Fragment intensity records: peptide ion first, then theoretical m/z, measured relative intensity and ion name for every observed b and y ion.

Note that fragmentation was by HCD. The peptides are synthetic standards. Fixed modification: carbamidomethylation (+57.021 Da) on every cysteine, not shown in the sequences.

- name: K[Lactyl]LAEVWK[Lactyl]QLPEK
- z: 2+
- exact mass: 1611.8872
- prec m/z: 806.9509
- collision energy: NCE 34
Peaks
147.113 13 y(1)
276.155 9 y(2)
314.207 2 b(2)
373.208 100 y(3)
486.292 19 y(4)
799.435 5 b(6)
814.467 20 y(6)
1127.609 5 b(8)

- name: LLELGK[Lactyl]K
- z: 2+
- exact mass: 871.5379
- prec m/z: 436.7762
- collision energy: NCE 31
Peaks
147.113 23 y(1)
227.175 57 b(2)
259.171 1 y(4)++
347.229 8 y(2)
356.218 13 b(3)
380.234 5 y(6)++
404.250 37 y(3)
469.302 3 b(4)
517.334 34 y(4)
646.377 100 y(5)
759.461 45 y(6)

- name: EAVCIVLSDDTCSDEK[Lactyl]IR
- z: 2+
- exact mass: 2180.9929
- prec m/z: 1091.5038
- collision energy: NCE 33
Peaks
175.119 64 y(1)
201.087 72 b(2)
288.203 19 y(2)
300.155 74 b(3)
460.186 16 b(4)
488.319 43 y(3)
617.362 100 y(4)
732.389 14 y(5)
819.421 29 y(6)

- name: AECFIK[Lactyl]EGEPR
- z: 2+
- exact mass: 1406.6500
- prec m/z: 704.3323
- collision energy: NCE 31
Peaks
175.119 16 y(1)
201.087 29 b(2)
272.172 94 y(2)
294.143 1 y(5)++
361.118 1 b(3)
394.201 6 y(6)++
401.214 20 y(3)
450.743 3 y(7)++
458.236 46 y(4)
524.277 3 y(8)++
587.278 49 y(5)
668.814 2 y(10)++
787.394 100 y(6)
900.479 67 y(7)
1047.547 57 y(8)

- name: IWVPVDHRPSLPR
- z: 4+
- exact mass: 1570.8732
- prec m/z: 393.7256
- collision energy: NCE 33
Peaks
175.119 10 y(1)
272.172 8 y(2)
288.172 3 y(7)+++
300.171 4 b(2)
363.224 3 y(6)++
391.888 6 y(10)+++
399.239 3 b(3)
431.754 100 y(7)++
489.267 13 y(8)++
538.802 18 y(9)++
569.341 20 y(5)
587.328 51 y(10)++
636.862 3 y(11)++

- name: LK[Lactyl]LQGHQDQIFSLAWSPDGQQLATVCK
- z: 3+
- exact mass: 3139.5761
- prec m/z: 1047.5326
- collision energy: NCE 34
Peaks
147.113 16 y(1)
314.207 63 b(2)
427.292 16 b(3)
560.791 100 b(9)++
617.333 51 b(10)++
690.867 14 b(11)++
734.383 29 b(12)++
749.430 8 b(6)
877.489 11 b(7)
992.516 30 b(8)
1120.575 76 b(9)
1233.659 47 b(10)
1380.727 12 b(11)
1467.759 15 b(12)
1580.843 10 b(13)
1651.880 17 b(14)

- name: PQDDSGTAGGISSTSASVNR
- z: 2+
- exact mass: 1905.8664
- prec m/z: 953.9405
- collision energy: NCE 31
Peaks
175.119 23 y(1)
226.119 58 b(2)
289.162 28 y(2)
341.146 49 b(3)
388.230 21 y(3)
456.173 42 b(4)
475.262 13 y(4)
633.331 5 y(6)
734.379 28 y(7)
772.311 5 b(8)
821.411 27 y(8)
841.385 2 y(18)++
886.354 9 b(10)
908.443 100 y(9)
999.438 2 b(11)
1078.549 14 y(11)
1135.570 93 y(12)
1173.502 11 b(13)
1206.607 21 y(13)
1307.655 17 y(14)
1364.676 22 y(15)
1451.708 4 y(16)
1566.735 10 y(17)
1681.762 30 y(18)

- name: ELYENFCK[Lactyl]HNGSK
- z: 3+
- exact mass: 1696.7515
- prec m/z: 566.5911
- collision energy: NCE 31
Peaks
147.113 78 y(1)
243.134 64 b(2)
271.638 3 y(5)++
291.166 46 y(3)
371.696 13 y(6)++
405.209 100 y(4)
451.711 3 y(7)++
525.245 1 y(8)++
535.240 10 b(4)
542.268 90 y(5)
646.788 2 y(10)++
742.384 85 y(6)
784.862 3 y(12)++
796.351 3 b(6)
902.415 2 y(7)